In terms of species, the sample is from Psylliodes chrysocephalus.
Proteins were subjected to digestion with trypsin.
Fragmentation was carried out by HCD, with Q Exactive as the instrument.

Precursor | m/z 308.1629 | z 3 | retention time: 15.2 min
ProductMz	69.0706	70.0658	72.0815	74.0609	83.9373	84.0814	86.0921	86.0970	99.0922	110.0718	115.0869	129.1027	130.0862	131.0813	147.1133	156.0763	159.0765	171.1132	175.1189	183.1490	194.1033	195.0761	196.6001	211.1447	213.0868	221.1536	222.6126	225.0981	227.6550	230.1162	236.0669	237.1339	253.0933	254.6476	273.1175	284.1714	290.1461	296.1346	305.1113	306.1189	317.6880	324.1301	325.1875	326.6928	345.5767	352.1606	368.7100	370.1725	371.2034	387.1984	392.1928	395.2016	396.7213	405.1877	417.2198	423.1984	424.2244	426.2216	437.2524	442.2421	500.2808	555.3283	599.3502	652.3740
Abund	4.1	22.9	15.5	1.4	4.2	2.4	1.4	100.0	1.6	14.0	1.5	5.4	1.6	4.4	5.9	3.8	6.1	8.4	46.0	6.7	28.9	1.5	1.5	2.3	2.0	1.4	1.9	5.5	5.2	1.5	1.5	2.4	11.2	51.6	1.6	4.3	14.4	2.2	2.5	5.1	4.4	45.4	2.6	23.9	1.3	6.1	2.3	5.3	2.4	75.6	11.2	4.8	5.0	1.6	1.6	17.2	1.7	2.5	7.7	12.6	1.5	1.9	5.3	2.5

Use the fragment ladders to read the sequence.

The precursor sits at m/z 308.1629 with charge 3+, so the neutral mass is 921.467 Da.

y fragments, read from the C-terminus, starting with one water and one proton (19.018):
y1 175.1189: +156.1011 = R
y2 290.1461: +115.0272 = D
y3 387.1984: +97.0523 = P
y4 500.2808: +113.0824 = L/I
y5 599.3502: +99.0694 = V
Spacing between the final y ion and MH+: 323.12 = possibly H + W

b ladder from the N-terminus, baseline proton = 1.007:
b 324.1301: +323.1228 = possibly H + W
b 423.1984: +99.0683 = V

Together the steps give <gap 323.1228>VLPDR, with each open stretch written as its mass. L = Leu or Ile.

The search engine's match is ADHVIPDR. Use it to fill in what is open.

323.1228 = ADH (calculated 323.123)
Its calculated mass is 921.467 Da, and the precursor gives 921.467.

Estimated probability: 0.99
Peak assignments:
m/z 70.0658: imm. P
m/z 72.0815: imm. V
m/z 86.0970: imm. L/I
m/z 110.0718: imm. H
m/z 159.0765: a2
m/z 175.1189: y1
m/z 183.1490: int IP-CO
m/z 194.1033: y3^2+
m/z 211.1447: int IP
m/z 213.0868: int PD
m/z 225.0981: int DH-CO
m/z 237.1339: int HV
m/z 253.0933: int DH
m/z 273.1175: y2-NH3
m/z 290.1461: y2
m/z 296.1346: a3
m/z 306.1189: b3-H2O
m/z 324.1301: b3
m/z 352.1606: int DHV
m/z 368.7100: y6^2+
m/z 370.1725: y3-NH3
m/z 387.1984: y3
m/z 395.2016: a4
m/z 405.1877: b4-H2O
m/z 417.2198: y7-H2O^2+
m/z 423.1984: b4
m/z 426.2216: y7^2+
m/z 500.2808: y4
m/z 599.3502: y5